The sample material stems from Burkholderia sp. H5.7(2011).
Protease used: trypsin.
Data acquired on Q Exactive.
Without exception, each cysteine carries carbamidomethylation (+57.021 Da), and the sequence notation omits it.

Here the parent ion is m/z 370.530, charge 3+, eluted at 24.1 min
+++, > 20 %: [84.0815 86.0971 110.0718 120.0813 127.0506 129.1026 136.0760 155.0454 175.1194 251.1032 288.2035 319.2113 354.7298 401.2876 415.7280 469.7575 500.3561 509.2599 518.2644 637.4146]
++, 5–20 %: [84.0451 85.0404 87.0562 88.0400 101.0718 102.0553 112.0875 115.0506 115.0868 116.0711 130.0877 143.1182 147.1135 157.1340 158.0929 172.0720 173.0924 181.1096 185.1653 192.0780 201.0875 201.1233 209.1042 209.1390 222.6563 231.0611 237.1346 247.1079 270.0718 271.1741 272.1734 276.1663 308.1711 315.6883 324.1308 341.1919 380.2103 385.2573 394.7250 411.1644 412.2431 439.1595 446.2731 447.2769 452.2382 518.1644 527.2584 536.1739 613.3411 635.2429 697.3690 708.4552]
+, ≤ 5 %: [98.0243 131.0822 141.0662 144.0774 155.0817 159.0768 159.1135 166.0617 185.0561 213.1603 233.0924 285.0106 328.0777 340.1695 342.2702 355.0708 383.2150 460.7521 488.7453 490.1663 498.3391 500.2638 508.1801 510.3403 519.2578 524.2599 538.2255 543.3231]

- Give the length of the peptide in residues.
  Its length is 10 residues.

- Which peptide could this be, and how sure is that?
    GNDDAHVILR - 99%

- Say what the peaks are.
  imm(L/I) 86.10, imm(N) 87.06, imm(D) 88.04, imm(H) 110.07, imm(R-NH3) 112.09, a2 144.08, b2-NH3 155.05, y1-NH3 158.09, b2 172.07, y1 175.12, internal-AH-CO 181.11, internal-VI-CO 185.17, internal-AH 209.10, internal-HV-CO 209.14, internal-VI 213.16, internal-DD 231.06, internal-HV 237.13, b3-NH3 270.07, y2-NH3 271.17, y2 288.20, internal-AHV 308.17, y5^2+ 319.21, internal-DAH 324.13, y6^2+ 354.73, y3 401.29, y7^2+ 412.24, internal-DDAH 439.16, y8-H2O^2+ 460.75, y8^2+ 469.76, y4 500.36, y9-NH3^2+ 518.26, y5 637.41, y6 708.46

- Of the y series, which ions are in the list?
  y1, y2, y3, y4, y5, y6, y7 and y8.